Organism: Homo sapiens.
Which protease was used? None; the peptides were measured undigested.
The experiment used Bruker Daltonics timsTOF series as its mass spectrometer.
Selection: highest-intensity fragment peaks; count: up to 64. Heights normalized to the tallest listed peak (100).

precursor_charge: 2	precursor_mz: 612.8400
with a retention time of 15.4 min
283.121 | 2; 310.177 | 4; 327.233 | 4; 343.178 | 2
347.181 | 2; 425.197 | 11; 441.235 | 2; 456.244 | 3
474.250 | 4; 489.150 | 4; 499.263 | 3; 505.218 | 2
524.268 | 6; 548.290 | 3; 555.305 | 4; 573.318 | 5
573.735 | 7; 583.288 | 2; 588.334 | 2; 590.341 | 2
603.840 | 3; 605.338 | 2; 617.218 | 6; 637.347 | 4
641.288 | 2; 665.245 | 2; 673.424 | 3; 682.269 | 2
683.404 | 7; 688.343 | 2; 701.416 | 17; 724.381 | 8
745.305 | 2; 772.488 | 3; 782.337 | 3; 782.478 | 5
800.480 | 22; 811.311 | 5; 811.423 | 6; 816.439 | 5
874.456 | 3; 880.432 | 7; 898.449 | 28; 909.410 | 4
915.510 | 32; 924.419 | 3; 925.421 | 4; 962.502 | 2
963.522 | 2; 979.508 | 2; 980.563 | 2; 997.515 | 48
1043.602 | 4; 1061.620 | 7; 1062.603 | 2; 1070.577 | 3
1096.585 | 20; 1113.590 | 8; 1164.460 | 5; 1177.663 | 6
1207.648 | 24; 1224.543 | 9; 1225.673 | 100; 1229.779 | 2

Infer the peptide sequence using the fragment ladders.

Precursor m/z 612.8400, charge 2+, neutral mass 1223.665 Da.

y series (read from the C-terminus; start 19.018, water plus a proton):
y2 310.177: +291.159 = a gap (could be K + Y, in either order)
y3 425.197: +115.020 = D
y4 524.268: +99.071 = V
y5 637.347: +113.079 = L/I
y6 724.381: +87.034 = S
y7 811.423: +87.042 = S
y8 898.449: +87.026 = S
y9 997.515: +99.066 = V
y10 1096.585: +99.070 = V
How far from the last y ion to MH+? 128.09 = K

b series read N-terminus first; origin at a proton (1.007):
b? 327.233: +326.226 = an unassigned stretch
b? 588.334: +261.101 = a gap (could be F + N, in either order)
b? 701.416: +113.082 = L/I
b? 800.480: +99.064 = V
b? 915.510: +115.030 = D
b? 1043.602: +128.092 = K
Mass difference, last b ion to MH+ minus H2O: 163.06 = Y

Record: peptide KVVSSSIVDKY, matched; mass 1223.676 Da, calculated. Note that the steps do not separate L from I.

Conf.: secure
Peaks accounted for: y2 (310.177); b3 (327.233); y3 (425.197); y9++ (499.263); y4 (524.268); b6 (588.334); prec-H2O++ (603.840); y5 (637.347); a7 (673.424); b7-H2O (683.404); b7 (701.416); y6 (724.381); a8 (772.488); b8-H2O (782.478); b8 (800.480); y7 (811.423); y8-H2O (880.432); y8 (898.449); b9 (915.510); y9-H2O (979.508); y9 (997.515); b10 (1043.602); y10 (1096.585)